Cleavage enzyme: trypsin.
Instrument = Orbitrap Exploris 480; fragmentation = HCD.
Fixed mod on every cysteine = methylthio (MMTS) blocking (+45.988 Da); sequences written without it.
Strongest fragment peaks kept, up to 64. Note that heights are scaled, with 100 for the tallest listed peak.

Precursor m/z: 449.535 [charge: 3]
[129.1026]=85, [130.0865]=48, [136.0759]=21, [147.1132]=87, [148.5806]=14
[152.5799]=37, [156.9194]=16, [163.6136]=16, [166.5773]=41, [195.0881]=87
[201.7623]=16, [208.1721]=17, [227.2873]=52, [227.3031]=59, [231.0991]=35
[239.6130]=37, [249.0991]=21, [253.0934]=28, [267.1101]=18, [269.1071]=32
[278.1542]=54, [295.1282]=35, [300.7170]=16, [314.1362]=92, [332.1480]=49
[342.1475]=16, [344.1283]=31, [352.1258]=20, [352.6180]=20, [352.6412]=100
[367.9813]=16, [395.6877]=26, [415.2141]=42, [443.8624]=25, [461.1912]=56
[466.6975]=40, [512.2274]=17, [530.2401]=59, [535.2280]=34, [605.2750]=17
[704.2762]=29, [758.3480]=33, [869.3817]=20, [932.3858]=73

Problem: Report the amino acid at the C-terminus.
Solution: Lysine, symbol K.

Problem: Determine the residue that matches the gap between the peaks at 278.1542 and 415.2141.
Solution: The gap equals 137.0599 and corresponds to histidine (H), which has a residue mass of 137.0589.

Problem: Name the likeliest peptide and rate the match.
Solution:
1. HGHEQDIDHMK [99%]

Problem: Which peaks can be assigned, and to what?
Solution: 147.1132: y1 | 278.1542: y2 | 415.2141: y3 | 530.2401: y4 | 758.3480: y6 | 605.2750: y10^2 | 195.0881: b2 | 332.1480: b3 | 166.5773: b3^2 | 461.1912: b4 | 231.0991: b4^2 | 295.1282: b5^2 | 704.2762: b6 | 352.6412: b6^2 | 932.3858: b8 | 466.6975: b8^2 | 535.2280: b9^2 | 129.1026: y1-H2O | 130.0865: y1-NH3 | 512.2274: y4-H2O | 869.3817: y7-NH3 | 314.1362: b3-H2O | 344.1283: b6-NH3^2 | 443.8624: parent-NH3^3 | 249.0991: int HE-H2O | 253.0934: int DH | 267.1101: int HE | 269.1071: int HM

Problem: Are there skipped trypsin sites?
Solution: It has none.

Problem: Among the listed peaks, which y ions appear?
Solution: y1, y2, y3, y4, y6 and y10.

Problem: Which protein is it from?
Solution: Methylcrotonoyl-CoA carboxylase subunit alpha, mitochondrial (MCCA, Q42523), residues 171 to 181; it is shared, with other genes numbering 2.

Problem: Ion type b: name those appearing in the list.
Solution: b2, b3, b4, b5, b6, b8 and b9.